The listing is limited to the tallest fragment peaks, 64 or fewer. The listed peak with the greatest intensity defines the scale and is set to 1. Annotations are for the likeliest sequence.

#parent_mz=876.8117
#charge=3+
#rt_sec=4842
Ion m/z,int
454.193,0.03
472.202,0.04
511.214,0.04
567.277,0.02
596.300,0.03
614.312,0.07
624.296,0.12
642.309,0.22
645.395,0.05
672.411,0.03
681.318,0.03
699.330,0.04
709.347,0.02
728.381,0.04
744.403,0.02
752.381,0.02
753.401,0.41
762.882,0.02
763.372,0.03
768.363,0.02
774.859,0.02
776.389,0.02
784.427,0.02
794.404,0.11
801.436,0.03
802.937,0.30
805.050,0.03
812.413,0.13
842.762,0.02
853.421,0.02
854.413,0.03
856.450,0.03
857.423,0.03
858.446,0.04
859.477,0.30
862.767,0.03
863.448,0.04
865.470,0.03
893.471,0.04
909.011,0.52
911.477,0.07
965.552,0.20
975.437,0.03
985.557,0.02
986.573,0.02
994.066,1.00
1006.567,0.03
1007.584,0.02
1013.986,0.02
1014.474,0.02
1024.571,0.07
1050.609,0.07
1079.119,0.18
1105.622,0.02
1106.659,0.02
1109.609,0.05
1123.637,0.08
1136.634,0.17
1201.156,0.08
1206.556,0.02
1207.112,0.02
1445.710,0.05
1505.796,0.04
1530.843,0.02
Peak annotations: 454.193 b5-H2O | 472.202 b5 | 511.214 b6-H2O | 614.312 a7 | 624.296 b7-H2O | 642.309 b7 | 681.318 b8-H2O | 699.330 b8 | 744.403 y13-H2O++ | 753.401 y13++ | 794.404 b9-H2O | 802.937 y14++ | 812.413 b9 | 859.477 y15++ | 865.470 y7 | 893.471 b10-H2O | 909.011 y16++ | 911.477 b10 | 965.552 y17++ | 985.557 y18-NH3++ | 994.066 y18++ | 1006.567 b11-H2O | 1024.571 b11 | 1050.609 y19++ | 1079.119 y20++ | 1105.622 b12-H2O | 1123.637 b12 | 1136.634 y21++ | 1201.156 y22++ | 1505.796 y13
Plausible peptides:
- GGIEDGIGIVLVPTQNVTEFKEGKK, probability 90%
Mass error: -1.4 ppm | Cleavages seen: 11 of 24 | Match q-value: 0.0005 | Order not fixed by the main ion series: G1-I3, P13-T18, E19-K25

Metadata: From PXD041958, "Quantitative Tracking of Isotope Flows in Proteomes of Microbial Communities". The study develops a proteomic stable isotope probing method that identifies and quantifies 15N incorporation into thousands of proteins from microbial community samples. It was validated with acid mine drainage biofilm standards of known 15N enrichment and then used to follow 15N flow from established into regrowing biofilms over time. These runs are repeat injections of one dynamic SIP sample at the first time point. Chemoautotrophic acid mine drainage biofilms grown in laboratory bioreactors with (15NH4)2SO4 as nitrogen source; whole-cell protein extract digested and analysed by LC-MS/MS on an LTQ Orbitrap Velos with Orbitrap MS2. Conditions of this sample: organism: acid mine drainage microbial community; material: biofilm; time: time point 0; setting: laboratory bioreactor, 40 °C, aerobic. Enzymatic digestion was performed using trypsin. The instrument in this experiment was LTQ Orbitrap Velos; ions were fragmented by CID.